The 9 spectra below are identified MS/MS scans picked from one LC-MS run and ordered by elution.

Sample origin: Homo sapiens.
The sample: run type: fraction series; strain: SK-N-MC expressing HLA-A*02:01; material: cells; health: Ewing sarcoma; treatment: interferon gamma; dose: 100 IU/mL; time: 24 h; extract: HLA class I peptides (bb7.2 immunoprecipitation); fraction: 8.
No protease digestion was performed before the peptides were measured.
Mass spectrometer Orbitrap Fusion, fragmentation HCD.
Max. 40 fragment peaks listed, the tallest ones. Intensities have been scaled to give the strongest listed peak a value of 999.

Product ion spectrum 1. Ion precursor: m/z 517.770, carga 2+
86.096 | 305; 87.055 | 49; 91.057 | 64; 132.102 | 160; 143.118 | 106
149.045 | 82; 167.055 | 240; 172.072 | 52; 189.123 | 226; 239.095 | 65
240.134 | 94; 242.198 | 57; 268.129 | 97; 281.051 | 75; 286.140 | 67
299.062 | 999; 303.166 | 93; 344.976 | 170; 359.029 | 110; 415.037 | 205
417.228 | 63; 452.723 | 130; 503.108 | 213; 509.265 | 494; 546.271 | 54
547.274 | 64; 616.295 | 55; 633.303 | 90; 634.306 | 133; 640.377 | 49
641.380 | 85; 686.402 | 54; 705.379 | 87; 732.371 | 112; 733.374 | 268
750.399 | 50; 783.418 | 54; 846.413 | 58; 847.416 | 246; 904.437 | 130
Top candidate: RIM(ox)ESVNGL
Posterior probability: 99%
Explained intensity: 23%; Protein: Superkiller complex protein 2 (SKIC2, Q15477); Measured neutral mass: 1033.525 Da
Peak labels: 132.102 y1, 189.123 y2, 303.166 y3, 417.228 b3, 546.271 b4, 633.303 b5, 732.371 b6, 846.413 b7, 286.140 y3-17, 242.198 a2, 86.096 immonium L/I, 87.055 immonium N

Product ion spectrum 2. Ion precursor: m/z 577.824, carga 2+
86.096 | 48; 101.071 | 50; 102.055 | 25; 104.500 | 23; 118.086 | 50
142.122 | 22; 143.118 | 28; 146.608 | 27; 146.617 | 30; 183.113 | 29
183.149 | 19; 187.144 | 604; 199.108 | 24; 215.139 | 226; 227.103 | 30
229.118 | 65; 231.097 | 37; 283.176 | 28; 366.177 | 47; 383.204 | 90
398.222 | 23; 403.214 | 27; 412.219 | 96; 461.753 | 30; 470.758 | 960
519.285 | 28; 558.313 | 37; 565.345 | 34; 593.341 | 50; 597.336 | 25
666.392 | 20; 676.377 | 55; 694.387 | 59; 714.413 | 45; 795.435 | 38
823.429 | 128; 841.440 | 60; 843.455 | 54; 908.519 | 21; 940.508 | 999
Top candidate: TLPERPLTEV
Posterior probability: 95%
Explained intensity: 83%; Protein: Serine/threonine-protein phosphatase 1 regulatory subunit 10 (PPP1R10, Q96QC0); Measured neutral mass: 1153.633 Da
Peak labels: 118.086 y1, 558.313 y5, 714.413 y6, 843.455 y7, 940.508 y8, 470.758 y8(2+), 215.139 b2, 597.336 b5, 694.387 b6, 908.519 b8, 519.285 b9(2+), 229.118 y2-18, 461.753 y8-18(2+), 676.377 b6-18, 187.144 a2, 666.392 a6, 199.108 int(PE-28), 227.103 int(PE), 231.097 int(TE), 383.204 int(PER), 593.341 int(PERPL), 86.096 immonium L/I, 102.055 immonium E

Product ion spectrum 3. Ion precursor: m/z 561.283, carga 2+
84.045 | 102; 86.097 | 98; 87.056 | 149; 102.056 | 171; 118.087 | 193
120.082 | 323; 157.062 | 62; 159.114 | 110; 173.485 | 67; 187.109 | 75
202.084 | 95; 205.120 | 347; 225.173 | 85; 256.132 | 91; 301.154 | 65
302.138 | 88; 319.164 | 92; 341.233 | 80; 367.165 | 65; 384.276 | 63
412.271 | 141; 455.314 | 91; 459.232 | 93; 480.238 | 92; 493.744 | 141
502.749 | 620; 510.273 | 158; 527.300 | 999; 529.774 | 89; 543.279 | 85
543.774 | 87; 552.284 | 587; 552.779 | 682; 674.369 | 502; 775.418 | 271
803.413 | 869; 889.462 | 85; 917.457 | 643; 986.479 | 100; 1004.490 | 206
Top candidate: RLAADFENSV
Posterior probability: 99%
Explained intensity: 90%; Protein: Antiviral innate immune response effector IFIT1 (IFIT1, P09914); Measured neutral mass: 1120.551 Da
Peak labels: 118.087 y1, 205.120 y2, 319.164 y3, 341.233 b3, 412.271 b4, 527.300 b5, 674.369 b6, 803.413 b7, 917.457 b8, 459.232 b8(2+), 1004.490 b9, 502.749 b9(2+), 187.109 y2-18, 301.154 y3-18, 302.138 y3-17, 510.273 b5-17, 986.479 b9-18, 493.744 b9-18(2+), 384.276 a4, 775.418 a7, 889.462 a8, 552.284 p-18(2+), 552.779 p-17(2+), 202.084 int(NS), 84.045 immonium E-18, 86.097 immonium L/I, 87.056 immonium N, 102.056 immonium E, 120.082 immonium F

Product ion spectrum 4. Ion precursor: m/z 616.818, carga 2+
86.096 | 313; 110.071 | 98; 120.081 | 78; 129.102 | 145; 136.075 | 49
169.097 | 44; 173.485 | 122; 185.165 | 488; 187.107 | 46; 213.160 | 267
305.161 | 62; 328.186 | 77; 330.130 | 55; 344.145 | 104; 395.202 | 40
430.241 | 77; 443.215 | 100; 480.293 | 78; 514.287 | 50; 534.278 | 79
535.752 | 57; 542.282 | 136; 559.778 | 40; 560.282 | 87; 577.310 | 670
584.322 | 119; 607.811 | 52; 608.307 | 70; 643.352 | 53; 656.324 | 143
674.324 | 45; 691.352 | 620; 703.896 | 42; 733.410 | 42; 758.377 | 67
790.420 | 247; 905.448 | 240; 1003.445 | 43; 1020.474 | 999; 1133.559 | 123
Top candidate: VLDDVNPSARF
Posterior probability: 99%
Explained intensity: 82%; Protein: Discoidin domain-containing receptor 2 (DDR2, Q16832); Measured neutral mass: 1231.621 Da
Peak labels: 577.310 y5, 691.352 y6, 790.420 y7, 905.448 y8, 1020.474 y9, 1133.559 y10, 213.160 b2, 328.186 b3, 443.215 b4, 542.282 b5, 656.324 b6, 534.278 b10(2+), 305.161 y2-17, 560.282 y5-17, 674.324 y6-17, 1003.445 y9-17, 185.165 a2, 514.287 a5, 607.811 p-18(2+), 608.307 p-17(2+), 330.130 int(DDV), 344.145 int(LDD), 86.096 immonium L/I, 120.081 immonium F

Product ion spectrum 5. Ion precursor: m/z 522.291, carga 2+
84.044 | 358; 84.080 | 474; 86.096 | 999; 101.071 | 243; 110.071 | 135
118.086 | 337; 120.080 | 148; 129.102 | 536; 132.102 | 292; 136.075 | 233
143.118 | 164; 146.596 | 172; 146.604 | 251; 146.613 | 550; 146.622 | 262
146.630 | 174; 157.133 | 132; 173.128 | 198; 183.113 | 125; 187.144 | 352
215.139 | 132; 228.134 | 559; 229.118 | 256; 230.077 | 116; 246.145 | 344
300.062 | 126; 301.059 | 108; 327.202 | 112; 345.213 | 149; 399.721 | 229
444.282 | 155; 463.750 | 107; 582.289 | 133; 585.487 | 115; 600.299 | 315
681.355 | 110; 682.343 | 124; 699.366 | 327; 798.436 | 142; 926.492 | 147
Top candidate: TLNDGVVVQV
Posterior probability: 99%
Explained intensity: 54%; Protein: Ras GTPase-activating protein-binding protein 1 (G3BP1, Q13283); Measured neutral mass: 1042.567 Da
Peak labels: 118.086 y1, 246.145 y2, 345.213 y3, 444.282 y4, 215.139 b2, 600.299 b6, 699.366 b7, 798.436 b8, 926.492 b9, 228.134 y2-18, 229.118 y2-17, 327.202 y3-18, 582.289 b6-18, 681.355 b7-18, 682.343 b7-17, 187.144 a2, 230.077 int(ND), 84.044 immonium Q-17, 86.096 immonium L/I, 101.071 immonium Q

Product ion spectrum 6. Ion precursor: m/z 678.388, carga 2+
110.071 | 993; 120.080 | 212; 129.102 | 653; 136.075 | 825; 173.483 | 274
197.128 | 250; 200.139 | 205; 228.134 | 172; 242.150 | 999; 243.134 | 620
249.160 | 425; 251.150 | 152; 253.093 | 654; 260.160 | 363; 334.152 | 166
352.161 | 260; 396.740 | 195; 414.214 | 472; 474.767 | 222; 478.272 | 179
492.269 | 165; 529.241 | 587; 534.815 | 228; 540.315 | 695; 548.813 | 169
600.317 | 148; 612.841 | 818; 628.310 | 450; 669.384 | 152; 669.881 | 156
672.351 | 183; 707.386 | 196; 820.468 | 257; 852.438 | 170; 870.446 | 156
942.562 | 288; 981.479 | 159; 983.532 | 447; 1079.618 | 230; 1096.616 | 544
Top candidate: YLHDVKNILQL
Posterior probability: 99%
Explained intensity: 78%; Protein: Prolyl endopeptidase (PREP, P48147); Measured neutral mass: 1354.761 Da
Peak labels: 260.160 y2, 942.562 y8, 1079.618 y9, 540.315 y9(2+), 414.214 b3, 529.241 b4, 628.310 b5, 870.446 b7, 983.532 b8, 492.269 b8(2+), 1096.616 b9, 548.813 b9(2+), 612.841 b10(2+), 242.150 y2-18, 243.134 y2-17, 852.438 b7-18, 249.160 a2, 600.317 a5, 669.384 p-18(2+), 669.881 p-17(2+), 200.139 int(NI-28), 228.134 int(NI), 251.150 int(LH), 253.093 int(HD), 352.161 int(HDV), 110.071 immonium H, 136.075 immonium Y

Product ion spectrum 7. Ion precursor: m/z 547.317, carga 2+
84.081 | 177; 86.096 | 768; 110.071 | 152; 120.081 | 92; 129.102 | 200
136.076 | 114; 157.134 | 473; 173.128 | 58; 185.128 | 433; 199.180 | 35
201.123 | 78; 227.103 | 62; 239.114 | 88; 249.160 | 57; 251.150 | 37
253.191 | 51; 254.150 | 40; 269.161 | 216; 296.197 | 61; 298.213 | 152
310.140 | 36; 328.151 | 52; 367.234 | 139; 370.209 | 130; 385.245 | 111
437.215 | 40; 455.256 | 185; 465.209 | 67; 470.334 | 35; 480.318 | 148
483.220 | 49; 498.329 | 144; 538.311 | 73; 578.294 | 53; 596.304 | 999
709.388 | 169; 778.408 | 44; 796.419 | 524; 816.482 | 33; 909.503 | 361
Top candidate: ALLSLPETHL
Posterior probability: 99%
Explained intensity: 86%; Protein: Nucleolar pre-ribosomal-associated protein 1 (URB1, O60287); Measured neutral mass: 1092.619 Da
Peak labels: 269.161 y2, 370.209 y3, 596.304 y5, 709.388 y6, 796.419 y7, 909.503 y8, 455.256 y8(2+), 185.128 b2, 298.213 b3, 385.245 b4, 498.329 b5, 251.150 y2-18, 578.294 y5-18, 778.408 y7-18, 367.234 b4-18, 480.318 b5-18, 157.134 a2, 470.334 a5, 538.311 p-18(2+), 173.128 int(LS-28), 201.123 int(LS), 227.103 int(PE), 239.114 int(TH), 310.140 int(PET-18), 328.151 int(PET), 465.209 int(PETH), 86.096 immonium L/I, 110.071 immonium H

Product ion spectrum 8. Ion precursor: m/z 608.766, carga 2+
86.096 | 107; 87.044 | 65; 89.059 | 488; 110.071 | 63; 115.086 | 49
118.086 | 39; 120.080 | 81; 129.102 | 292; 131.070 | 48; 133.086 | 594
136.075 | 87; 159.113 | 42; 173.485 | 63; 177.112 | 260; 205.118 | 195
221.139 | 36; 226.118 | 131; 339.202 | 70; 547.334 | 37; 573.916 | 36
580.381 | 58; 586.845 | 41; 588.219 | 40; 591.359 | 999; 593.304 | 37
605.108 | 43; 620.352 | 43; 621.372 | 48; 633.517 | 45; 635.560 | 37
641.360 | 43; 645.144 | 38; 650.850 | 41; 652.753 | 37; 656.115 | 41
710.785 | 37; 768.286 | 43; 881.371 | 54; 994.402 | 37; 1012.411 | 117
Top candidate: GM(ox)FTEGELMSV
Posterior probability: 90%
Explained intensity: 14%; Protein: Serine/threonine-protein kinase STK11 (STK11, Q15831); Measured neutral mass: 1215.517 Da
Peak labels: 118.086 y1, 205.118 y2, 768.286 b7, 881.371 b8, 1012.411 b9, 994.402 b9-18, 86.096 immonium L/I, 120.080 immonium F

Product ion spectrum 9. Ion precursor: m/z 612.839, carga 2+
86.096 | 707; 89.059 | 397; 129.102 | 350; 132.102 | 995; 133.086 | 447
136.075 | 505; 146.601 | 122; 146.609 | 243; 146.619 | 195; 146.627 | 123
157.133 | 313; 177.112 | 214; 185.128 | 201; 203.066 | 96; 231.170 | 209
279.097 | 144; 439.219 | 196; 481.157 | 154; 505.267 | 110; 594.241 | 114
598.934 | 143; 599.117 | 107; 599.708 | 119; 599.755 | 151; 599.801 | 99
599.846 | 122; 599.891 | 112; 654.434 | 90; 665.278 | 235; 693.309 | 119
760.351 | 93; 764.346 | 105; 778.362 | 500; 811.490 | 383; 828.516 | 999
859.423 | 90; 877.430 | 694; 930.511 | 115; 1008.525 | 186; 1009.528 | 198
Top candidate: KLWIIM(ox)EYL
Posterior probability: 90%
Explained intensity: 23%; Measured neutral mass: 1223.663 Da
Peak labels: 132.102 y1, 654.434 b5, 930.511 b7, 86.096 immonium L/I, 136.075 immonium Y